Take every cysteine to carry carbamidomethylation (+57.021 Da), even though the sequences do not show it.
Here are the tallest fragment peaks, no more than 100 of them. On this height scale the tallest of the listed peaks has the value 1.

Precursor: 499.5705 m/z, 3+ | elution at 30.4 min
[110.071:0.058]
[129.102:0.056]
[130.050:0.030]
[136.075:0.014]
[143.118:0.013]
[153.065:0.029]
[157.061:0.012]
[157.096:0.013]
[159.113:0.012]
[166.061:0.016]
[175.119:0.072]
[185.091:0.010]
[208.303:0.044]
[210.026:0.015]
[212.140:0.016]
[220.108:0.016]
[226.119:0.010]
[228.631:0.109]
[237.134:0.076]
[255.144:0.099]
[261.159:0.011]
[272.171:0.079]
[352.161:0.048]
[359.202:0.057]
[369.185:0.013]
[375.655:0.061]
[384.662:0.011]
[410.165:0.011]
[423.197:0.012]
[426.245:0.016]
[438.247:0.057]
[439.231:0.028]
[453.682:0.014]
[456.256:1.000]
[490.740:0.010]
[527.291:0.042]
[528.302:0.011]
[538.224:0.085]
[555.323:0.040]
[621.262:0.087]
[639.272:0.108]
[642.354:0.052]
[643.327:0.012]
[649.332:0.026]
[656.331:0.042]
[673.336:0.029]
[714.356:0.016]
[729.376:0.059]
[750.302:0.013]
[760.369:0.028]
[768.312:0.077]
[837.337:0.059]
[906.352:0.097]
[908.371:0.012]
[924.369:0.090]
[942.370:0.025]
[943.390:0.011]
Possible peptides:
1. VHDADTESSVPSPR	99%
Mods: none | Molecular formula: C61H97N19O25 | Precursor error: -0.4 ppm | Explained intensity: 77% | Bonds covered: 12 of 13 | Species: Amycolatopsis mediterranei | Precursor neutral mass: 1495.690 Da | Order not shown by the fragments: V1-H2
Marked peaks:
110.071,H immonium
157.096,internal PS-CO
175.119,y1
185.091,internal PS
228.631,y4 2+
237.134,b2
255.144,y2-NH3
272.171,y2
352.161,b3
359.202,y3
375.655,b7-H2O 2+
384.662,b7 2+
423.197,b4
438.247,y4-H2O
439.231,y4-NH3
456.256,y4
538.224,b5
555.323,y5
621.262,b6-H2O
639.272,b6
642.354,y6
750.302,b7-H2O
768.312,b7
837.337,b8-H2O
924.369,b9-H2O
942.370,b9

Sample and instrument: The sample originates from Amycolatopsis mediterranei S699. Recorded for this sample: material: cells. The peptides result from digestion with trypsin. The mass spectrometer was Q Exactive.